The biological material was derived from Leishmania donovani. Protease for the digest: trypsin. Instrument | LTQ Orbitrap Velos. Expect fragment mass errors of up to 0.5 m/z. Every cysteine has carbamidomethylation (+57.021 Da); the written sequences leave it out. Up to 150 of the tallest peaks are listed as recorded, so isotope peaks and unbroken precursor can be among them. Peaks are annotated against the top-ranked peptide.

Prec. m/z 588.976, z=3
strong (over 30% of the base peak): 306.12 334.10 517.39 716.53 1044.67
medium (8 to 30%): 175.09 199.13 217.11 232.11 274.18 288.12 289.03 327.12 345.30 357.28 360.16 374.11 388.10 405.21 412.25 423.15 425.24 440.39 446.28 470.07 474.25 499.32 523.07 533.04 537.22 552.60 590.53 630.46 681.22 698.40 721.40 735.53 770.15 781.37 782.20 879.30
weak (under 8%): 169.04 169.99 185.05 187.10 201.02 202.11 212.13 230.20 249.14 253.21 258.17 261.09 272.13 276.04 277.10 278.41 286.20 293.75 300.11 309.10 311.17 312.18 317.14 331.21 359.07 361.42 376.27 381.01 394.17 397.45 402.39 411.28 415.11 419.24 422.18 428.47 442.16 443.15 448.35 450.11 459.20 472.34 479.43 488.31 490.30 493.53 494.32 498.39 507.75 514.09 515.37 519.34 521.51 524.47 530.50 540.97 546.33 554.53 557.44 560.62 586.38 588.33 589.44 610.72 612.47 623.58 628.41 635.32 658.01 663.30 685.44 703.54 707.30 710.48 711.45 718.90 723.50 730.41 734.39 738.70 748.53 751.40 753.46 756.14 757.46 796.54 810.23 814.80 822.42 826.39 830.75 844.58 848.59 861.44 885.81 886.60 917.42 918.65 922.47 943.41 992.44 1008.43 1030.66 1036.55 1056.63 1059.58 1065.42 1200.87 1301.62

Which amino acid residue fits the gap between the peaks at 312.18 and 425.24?
For a gap of 113.06, the match is leucine or isoleucine (L/I), with residue mass 113.08.

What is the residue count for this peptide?
Peptide length = 14 residues.

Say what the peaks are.
y1 +R 175.09; y2 +H 312.18; y3 +I 425.24; y5 +YF 735.53; y6 +I 848.59; y7²⁺ +V 474.25; y8 +P 1044.67; y8²⁺ 523.07; y11²⁺ +CGV 681.22; y12²⁺ +A 716.53; b2 +FW 334.10; b3 +A 405.21; b6 +CGV 721.40; b8 +PV 917.42; b9 +I 1030.66; a2 306.12; a4 537.22

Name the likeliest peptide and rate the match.
FWACGVPVIYFIHR - 99%

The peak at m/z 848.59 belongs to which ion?
The peak at m/z 848.59 is assigned to y6, which represents the last 6 residues (IYFIHR), charge 1+.

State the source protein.
Hypothetical_protein_conserved (CGC20_26445, A0A3Q8IDC5), residues 51 to 64.